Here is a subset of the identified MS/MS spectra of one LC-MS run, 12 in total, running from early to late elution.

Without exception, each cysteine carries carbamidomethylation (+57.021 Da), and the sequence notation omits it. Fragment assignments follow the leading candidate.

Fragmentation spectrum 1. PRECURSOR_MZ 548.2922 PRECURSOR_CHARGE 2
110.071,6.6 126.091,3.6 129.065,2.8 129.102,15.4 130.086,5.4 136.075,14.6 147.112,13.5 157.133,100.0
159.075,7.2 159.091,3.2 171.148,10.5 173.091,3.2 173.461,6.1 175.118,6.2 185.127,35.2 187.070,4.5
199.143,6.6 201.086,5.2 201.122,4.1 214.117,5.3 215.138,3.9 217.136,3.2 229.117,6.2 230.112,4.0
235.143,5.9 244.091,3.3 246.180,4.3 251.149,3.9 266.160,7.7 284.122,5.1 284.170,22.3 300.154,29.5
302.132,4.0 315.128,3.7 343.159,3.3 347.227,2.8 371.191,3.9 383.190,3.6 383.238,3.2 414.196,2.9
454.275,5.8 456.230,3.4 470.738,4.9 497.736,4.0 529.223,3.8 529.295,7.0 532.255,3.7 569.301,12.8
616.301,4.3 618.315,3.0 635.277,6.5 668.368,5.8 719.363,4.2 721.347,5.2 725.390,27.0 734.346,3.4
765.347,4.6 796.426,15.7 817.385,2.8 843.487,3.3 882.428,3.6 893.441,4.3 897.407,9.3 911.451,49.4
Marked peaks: 110.071 [imm. H], 129.065 [int. AG], 129.102 [y1-H2O], 130.086 [y1-NH3], 147.112 [y1], 157.133 [a2], 159.075 [int. DA-CO], 185.127 [b2], 187.070 [int. DA], 201.122 [int. ID-CO], 229.117 [int. ID], 244.091 [int. DAG], 266.160 [y2-H2O], 284.170 [y2], 300.154 [b3], 343.159 [int. DAGV], 371.191 [b4], 383.238 [y3], 454.275 [y4], 456.230 [y9^2], 569.301 [y5], 668.368 [y6], 725.390 [y7], 796.426 [y8], 893.441 [y9-H2O], 911.451 [y9]
Putative peptide: AIDAGVDAVHK (99%)
Molecular formula: C47H78N14O16; Monoisotopic mass: 1094.5720 Da; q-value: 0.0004; Measured neutral mass: 1094.570 Da

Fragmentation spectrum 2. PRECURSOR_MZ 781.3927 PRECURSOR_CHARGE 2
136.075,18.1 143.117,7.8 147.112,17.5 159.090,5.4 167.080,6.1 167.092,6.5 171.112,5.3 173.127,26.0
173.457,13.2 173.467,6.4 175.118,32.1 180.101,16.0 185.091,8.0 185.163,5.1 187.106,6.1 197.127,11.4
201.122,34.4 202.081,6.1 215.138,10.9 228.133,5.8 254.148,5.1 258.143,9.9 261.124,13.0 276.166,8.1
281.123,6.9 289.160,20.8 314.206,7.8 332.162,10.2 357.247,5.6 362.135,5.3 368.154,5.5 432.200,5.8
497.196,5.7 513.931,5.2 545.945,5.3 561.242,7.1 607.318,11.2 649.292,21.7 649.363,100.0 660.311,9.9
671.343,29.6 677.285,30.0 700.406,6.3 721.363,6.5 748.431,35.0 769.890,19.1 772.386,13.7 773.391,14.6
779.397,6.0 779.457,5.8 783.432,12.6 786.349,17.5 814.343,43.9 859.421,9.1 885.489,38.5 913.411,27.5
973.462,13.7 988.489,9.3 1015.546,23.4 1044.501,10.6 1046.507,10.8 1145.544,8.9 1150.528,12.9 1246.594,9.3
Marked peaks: 136.075 [imm. Y], 175.118 [y1], 197.127 [a2], 276.166 [y2], 649.292 [a6], 649.363 [y5], 677.285 [b6], 748.431 [y6], 772.386 [p-H2O^2], 786.349 [a7], 814.343 [b7], 885.489 [y7], 913.411 [b8]
Putative peptide: [Gln->pyro-Glu]-QLEEGHHVPYITR (90%)
Molecular formula: C70H104N20O21; Monoisotopic mass: 1560.7685 Da; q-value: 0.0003; Measured neutral mass: 1560.771 Da

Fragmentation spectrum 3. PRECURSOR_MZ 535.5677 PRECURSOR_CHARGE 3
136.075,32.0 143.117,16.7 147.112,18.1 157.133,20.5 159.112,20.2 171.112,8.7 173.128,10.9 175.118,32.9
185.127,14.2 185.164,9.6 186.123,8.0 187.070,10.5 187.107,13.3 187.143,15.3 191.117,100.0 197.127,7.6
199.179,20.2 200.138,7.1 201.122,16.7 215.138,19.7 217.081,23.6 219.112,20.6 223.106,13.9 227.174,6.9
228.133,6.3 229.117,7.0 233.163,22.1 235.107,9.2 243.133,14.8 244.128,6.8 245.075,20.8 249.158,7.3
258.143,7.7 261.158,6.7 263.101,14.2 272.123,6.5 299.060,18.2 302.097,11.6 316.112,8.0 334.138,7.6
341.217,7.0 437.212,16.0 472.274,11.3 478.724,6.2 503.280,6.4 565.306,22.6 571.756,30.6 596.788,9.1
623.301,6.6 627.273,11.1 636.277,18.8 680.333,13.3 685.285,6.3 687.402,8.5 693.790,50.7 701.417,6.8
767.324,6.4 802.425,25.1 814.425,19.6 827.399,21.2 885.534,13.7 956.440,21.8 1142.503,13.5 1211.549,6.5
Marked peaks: 175.118 [y1], 191.117 [a2], 219.112 [b2], 302.097 [int. DEG], 316.112 [int. EGE], 334.138 [b3], 437.212 [y3], 478.724 [y7^2], 565.306 [y4], 571.756 [y9^2], 627.273 [y10-H2O^2], 636.277 [y10^2], 680.333 [y5], 693.790 [y11^2], 767.324 [y12^2], 827.399 [y6], 956.440 [y7], 1142.503 [y9]
Putative peptide: AFDEGEEFDKFDR (99%)
Molecular formula: C71H97N17O26; Monoisotopic mass: 1603.6791 Da; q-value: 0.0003; Measured neutral mass: 1603.681 Da

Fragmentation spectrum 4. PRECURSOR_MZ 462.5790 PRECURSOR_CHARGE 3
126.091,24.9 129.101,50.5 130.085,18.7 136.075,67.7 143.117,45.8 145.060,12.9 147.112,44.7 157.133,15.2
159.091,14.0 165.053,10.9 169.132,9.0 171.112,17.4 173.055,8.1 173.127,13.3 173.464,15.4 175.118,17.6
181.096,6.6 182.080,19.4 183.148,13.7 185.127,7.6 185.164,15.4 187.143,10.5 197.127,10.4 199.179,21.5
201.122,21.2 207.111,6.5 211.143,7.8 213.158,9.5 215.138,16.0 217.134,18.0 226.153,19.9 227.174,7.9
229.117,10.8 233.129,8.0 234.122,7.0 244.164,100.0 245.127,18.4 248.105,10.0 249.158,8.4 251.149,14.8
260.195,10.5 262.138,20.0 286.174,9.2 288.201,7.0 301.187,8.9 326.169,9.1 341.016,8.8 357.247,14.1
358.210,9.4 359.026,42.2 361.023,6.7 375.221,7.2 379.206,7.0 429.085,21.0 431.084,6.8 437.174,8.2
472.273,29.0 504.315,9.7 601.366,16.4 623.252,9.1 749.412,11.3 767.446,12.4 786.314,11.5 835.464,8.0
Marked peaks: 129.101 [y1-H2O], 130.085 [y1-NH3], 136.075 [imm. Y], 145.060 [a2], 147.112 [y1], 173.055 [b2], 226.153 [y2-H2O], 244.164 [y2], 301.187 [y5^2], 357.247 [y3], 358.210 [int. PFL], 379.206 [int. QLH], 504.315 [y4], 601.366 [y5], 835.464 [y7]
Putative peptide: DGQLHYAPFLPK (99%)
Molecular formula: C66H96N16O17; Monoisotopic mass: 1384.7139 Da; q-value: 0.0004; Measured neutral mass: 1384.715 Da

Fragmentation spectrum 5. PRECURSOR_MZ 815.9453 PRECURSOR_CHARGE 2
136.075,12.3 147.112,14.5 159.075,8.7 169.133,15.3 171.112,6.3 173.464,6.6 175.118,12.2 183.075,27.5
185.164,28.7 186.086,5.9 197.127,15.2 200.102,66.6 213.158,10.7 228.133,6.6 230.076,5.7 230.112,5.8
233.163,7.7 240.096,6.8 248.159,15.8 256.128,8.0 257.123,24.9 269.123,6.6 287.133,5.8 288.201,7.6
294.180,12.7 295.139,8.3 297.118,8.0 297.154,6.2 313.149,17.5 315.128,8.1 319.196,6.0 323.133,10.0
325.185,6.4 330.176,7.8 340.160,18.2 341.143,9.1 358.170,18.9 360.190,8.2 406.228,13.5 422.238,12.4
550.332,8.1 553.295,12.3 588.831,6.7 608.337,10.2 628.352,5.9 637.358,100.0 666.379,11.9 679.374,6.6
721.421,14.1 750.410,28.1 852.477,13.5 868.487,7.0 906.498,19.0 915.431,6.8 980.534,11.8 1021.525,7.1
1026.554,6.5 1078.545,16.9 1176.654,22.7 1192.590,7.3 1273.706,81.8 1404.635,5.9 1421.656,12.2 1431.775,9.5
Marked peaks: 147.112 [y1], 159.075 [int. GT], 169.133 [int. PV-CO], 183.075 [b2-NH3], 185.164 [int. VI-CO], 186.086 [int. QG], 197.127 [int. PV], 200.102 [b2], 213.158 [int. VI], 228.133 [int. VQ], 240.096 [b3-NH3], 248.159 [y2], 256.128 [int. GTP], 257.123 [b3], 269.123 [int. QGT-H2O], 287.133 [int. QGT], 294.180 [int. PPV], 319.196 [y3], 325.185 [int. PVQ], 330.176 [a4], 340.160 [b4-H2O], 341.143 [b4-NH3], 358.170 [b4], 406.228 [y4], 422.238 [int. PPVQ], 553.295 [y5], 588.831 [y11^2], 608.337 [int. PPVQSV], 628.352 [y12-H2O^2], 637.358 [y12^2], 666.379 [y6], 679.374 [y13-NH3^2], 852.477 [y8], 980.534 [y9], 1176.654 [y11], 1273.706 [y12], 1431.775 [y14]
Putative peptide: AQGTPPVQSVIFSATK (99%)
Molecular formula: C73H119N19O23; Monoisotopic mass: 1629.8726 Da; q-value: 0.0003; Measured neutral mass: 1629.876 Da

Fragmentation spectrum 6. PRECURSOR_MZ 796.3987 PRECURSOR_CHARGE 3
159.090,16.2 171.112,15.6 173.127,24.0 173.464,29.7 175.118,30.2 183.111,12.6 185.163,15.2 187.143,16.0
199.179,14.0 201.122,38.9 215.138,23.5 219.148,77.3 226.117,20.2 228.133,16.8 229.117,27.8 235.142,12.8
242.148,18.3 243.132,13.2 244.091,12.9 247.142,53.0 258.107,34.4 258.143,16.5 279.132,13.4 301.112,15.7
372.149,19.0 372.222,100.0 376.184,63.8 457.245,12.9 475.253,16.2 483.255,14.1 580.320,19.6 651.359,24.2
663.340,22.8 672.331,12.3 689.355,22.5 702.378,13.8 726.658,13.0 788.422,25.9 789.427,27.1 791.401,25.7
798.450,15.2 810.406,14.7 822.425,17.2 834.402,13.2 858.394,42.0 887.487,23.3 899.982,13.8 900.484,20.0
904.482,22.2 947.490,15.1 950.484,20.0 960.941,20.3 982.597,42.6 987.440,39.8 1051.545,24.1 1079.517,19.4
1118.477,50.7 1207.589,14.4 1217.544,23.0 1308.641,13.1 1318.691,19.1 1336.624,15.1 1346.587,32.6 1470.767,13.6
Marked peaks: 242.148 [int. LAG], 258.143 [y2-NH3], 372.149 [int. NQE], 372.222 [y3], 483.255 [y4-NH3], 580.320 [b4], 651.359 [b5], 663.340 [y5], 791.401 [y6], 822.425 [b7], 904.482 [y7], 950.484 [b8], 1051.545 [y8], 1079.517 [b9], 1207.589 [b10], 1308.641 [y10], 1336.624 [b11]
Putative peptide: RFYLAGNQEQEFLQYQPQK (99%)
Molecular formula: C109H159N29O32; Monoisotopic mass: 2386.1706 Da; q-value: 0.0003; Measured neutral mass: 2386.174 Da

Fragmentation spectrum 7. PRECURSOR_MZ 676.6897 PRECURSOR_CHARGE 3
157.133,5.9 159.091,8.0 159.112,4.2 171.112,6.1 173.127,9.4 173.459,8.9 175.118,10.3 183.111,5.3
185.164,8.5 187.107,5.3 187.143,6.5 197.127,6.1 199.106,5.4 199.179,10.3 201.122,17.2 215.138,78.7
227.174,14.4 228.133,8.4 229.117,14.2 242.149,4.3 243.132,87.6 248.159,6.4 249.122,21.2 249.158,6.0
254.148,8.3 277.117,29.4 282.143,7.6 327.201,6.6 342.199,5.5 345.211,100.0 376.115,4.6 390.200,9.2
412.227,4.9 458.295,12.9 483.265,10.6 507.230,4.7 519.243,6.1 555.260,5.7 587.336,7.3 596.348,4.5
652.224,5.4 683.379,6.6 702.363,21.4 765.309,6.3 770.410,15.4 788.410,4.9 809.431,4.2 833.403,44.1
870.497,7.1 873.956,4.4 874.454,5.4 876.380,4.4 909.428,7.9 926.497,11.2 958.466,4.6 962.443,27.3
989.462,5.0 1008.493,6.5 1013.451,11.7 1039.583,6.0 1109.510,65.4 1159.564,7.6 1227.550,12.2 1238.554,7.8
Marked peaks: 254.148 [a3], 282.143 [b3], 412.227 [y4], 483.265 [y5], 596.348 [y6], 683.379 [y7], 770.410 [y8], 809.431 [y16^2], 873.956 [y17^2], 874.454 [y17^2 13C], 876.380 [b8], 926.497 [y10], 989.462 [b9], 1039.583 [y11], 1159.564 [b11]
Putative peptide: [Gln->pyro-Glu]-QAVENDVHILGVSSLAAGHK (90%)
Molecular formula: C88H142N26O29; Monoisotopic mass: 2027.0436 Da; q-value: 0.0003; Measured neutral mass: 2027.047 Da

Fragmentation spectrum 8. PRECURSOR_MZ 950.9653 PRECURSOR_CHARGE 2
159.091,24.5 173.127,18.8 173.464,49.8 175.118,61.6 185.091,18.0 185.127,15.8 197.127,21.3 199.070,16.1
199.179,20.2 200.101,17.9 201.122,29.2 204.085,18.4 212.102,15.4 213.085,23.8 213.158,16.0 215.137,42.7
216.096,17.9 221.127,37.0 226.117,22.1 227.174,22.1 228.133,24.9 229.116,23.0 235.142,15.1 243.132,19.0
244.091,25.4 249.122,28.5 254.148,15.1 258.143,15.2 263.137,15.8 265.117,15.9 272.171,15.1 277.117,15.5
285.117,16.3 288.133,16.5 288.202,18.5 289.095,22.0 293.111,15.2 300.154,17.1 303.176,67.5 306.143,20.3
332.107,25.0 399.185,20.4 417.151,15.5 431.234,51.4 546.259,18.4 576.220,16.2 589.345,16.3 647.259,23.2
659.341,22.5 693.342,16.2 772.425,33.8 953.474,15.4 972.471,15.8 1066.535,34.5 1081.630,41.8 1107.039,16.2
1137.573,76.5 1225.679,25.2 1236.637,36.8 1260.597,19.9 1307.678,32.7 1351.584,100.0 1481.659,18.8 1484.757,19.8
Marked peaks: 200.101 [int. GAA], 221.127 [a2], 249.122 [b2], 288.133 [b3-H2O], 289.095 [int. CGA], 306.143 [b3], 576.220 [b6-H2O], 647.259 [b7-H2O], 1066.535 [y10], 1137.573 [y11], 1236.637 [y12], 1307.678 [y13]
Putative peptide: TFGCGAAVATSSMATELVK (90%)
Molecular formula: C80H133N21O28S2; Monoisotopic mass: 1899.9070 Da; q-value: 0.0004; Measured neutral mass: 1899.916 Da

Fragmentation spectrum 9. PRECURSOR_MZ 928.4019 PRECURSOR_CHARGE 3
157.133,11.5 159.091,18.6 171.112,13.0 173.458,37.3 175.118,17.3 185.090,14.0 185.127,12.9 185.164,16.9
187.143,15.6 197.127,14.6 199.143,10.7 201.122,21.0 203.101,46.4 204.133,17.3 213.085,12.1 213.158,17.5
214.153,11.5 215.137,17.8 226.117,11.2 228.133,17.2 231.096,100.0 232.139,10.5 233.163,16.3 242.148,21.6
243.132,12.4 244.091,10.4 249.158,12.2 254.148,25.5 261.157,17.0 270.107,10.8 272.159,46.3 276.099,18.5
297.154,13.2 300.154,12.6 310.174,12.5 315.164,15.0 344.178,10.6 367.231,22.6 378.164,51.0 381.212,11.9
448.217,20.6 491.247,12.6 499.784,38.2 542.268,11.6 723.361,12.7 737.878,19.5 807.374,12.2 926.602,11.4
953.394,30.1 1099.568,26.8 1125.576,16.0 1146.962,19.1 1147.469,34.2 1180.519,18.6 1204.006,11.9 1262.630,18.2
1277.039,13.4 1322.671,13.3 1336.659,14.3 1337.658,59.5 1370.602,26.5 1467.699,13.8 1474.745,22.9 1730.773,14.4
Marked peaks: 203.101 [a2], 213.085 [b2-H2O], 231.096 [b2], 310.174 [y2], 378.164 [b3], 381.212 [y3], 491.247 [b4], 1146.962 [y18^2], 1147.469 [y18^2 13C], 1277.039 [y20^2], 1370.602 [y11]
Putative peptide: TEFLYMDNDHFPTEEEQFEAYK (90%)
Molecular formula: C126H171N27O43S; Monoisotopic mass: 2782.1745 Da; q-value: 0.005; Measured neutral mass: 2782.184 Da

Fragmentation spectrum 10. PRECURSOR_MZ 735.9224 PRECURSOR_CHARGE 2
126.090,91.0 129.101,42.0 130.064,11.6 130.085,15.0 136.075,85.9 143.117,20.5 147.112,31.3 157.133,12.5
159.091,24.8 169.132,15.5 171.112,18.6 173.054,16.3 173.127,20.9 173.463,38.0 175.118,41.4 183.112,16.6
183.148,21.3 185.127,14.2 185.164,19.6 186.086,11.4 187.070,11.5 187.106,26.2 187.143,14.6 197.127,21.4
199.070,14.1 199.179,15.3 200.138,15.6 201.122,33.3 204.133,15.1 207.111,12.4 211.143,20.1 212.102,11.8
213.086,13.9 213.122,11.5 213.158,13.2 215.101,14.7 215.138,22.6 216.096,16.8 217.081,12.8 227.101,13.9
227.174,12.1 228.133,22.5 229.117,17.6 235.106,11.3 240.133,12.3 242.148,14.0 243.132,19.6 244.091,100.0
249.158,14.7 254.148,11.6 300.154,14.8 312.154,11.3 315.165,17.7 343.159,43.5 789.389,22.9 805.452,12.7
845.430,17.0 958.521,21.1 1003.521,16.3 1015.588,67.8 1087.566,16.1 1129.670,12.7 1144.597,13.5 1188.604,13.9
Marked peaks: 129.101 [y1-H2O], 130.085 [y1-NH3], 147.112 [y1], 173.054 [b2], 216.096 [a3], 228.133 [int. GAV], 244.091 [b3], 315.165 [a4], 343.159 [b4], 805.452 [y7], 1015.588 [y9]
Putative peptide: DGAVLPIIQVNGFK (90%)
Molecular formula: C68H111N17O19; Monoisotopic mass: 1469.8242 Da; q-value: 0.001; Measured neutral mass: 1469.830 Da

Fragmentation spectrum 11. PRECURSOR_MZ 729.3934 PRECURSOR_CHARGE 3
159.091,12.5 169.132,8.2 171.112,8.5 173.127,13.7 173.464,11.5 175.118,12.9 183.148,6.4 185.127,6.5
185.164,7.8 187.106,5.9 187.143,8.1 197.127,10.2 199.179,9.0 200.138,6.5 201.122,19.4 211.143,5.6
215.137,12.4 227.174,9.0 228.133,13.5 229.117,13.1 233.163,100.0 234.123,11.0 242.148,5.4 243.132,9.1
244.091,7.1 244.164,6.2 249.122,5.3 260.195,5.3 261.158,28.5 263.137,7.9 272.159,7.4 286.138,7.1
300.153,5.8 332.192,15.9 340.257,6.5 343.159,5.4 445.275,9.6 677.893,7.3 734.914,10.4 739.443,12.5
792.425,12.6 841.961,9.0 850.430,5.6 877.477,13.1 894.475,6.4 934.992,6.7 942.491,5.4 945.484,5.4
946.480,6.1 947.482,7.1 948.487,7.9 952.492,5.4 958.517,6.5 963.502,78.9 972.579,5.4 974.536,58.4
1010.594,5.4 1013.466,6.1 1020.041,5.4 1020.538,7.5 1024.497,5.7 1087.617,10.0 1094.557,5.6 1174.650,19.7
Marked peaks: 171.112 [int. LG], 185.127 [int. AI], 199.179 [int. IL-CO], 200.138 [y2-H2O], 201.122 [y2-NH3], 227.174 [int. IL], 228.133 [int. LGG], 233.163 [a2], 244.091 [int. GDA], 261.158 [b2], 286.138 [int. LGD], 332.192 [y4], 343.159 [int. GDAV], 445.275 [y5], 677.893 [y13^2], 734.914 [y14^2], 792.425 [y15^2], 841.961 [y16^2], 877.477 [y17^2], 934.992 [y18^2], 947.482 [b18-H2O^2], 963.502 [y19^2], 972.579 [y10], 1020.041 [y20^2], 1020.538 [y20^2 13C]
Putative peptide: FLGDAVDNPERPFVAILGGAK (99%)
Molecular formula: C100H156N26O29; Monoisotopic mass: 2185.1532 Da; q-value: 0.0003; Measured neutral mass: 2185.158 Da

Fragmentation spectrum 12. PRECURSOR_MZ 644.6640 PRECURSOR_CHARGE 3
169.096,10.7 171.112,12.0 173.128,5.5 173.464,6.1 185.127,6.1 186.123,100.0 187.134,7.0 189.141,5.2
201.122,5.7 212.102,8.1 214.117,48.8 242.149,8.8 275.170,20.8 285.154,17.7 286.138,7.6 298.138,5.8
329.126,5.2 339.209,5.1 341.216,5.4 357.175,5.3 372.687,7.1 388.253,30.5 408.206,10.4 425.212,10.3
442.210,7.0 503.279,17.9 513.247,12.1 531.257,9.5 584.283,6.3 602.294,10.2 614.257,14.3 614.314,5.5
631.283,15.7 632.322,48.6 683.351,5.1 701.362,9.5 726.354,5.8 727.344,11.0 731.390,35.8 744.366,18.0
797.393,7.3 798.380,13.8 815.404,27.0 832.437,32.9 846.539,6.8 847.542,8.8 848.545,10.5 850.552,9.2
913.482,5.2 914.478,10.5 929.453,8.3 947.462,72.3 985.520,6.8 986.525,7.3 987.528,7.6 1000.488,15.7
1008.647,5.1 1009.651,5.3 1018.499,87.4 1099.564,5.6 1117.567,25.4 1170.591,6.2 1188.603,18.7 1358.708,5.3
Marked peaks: 171.112 [int. VA], 185.127 [int. LA], 186.123 [a2], 201.122 [y2-NH3], 214.117 [b2], 242.149 [int. GLA], 275.170 [y3], 285.154 [b3], 286.138 [int. VAD], 341.216 [int. GLAV], 357.175 [int. AVAD], 388.253 [y4], 408.206 [y8-NH3^2], 425.212 [b5-H2O], 503.279 [y5], 614.257 [b7-NH3], 614.314 [y6-H2O], 631.283 [b7], 632.322 [y6], 726.354 [b8-H2O], 727.344 [b8-NH3], 731.390 [y7], 744.366 [b8], 797.393 [b9-H2O], 798.380 [b9-NH3], 815.404 [b9], 832.437 [y8], 914.478 [b10], 929.453 [y9-H2O], 947.462 [y9], 1000.488 [y10-H2O], 1018.499 [y10], 1099.564 [y11-H2O], 1117.567 [y11], 1170.591 [y12-H2O], 1188.603 [y12], 1358.708 [y14]
Putative peptide: NVASAMGLAVADTVEDLGAK (99%)
Molecular formula: C81H138N22O30S; Monoisotopic mass: 1930.9670 Da; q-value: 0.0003; Measured neutral mass: 1930.970 Da

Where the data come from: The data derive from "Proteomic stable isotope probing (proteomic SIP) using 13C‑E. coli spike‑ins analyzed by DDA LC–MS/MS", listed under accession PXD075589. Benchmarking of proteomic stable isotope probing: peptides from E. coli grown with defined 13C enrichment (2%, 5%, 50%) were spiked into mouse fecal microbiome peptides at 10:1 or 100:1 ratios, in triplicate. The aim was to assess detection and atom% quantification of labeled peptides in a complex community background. Sample conditions: organism: mouse gut microbiome with Escherichia coli spike-in; material: feces peptides spiked with E. coli peptides; treatment: 13C-labeled E. coli peptide spike-in; dose: 50 atom% 13C. The proteins were cleaved with trypsin. Instrument used: Orbitrap Fusion. Fragmentation used: HCD.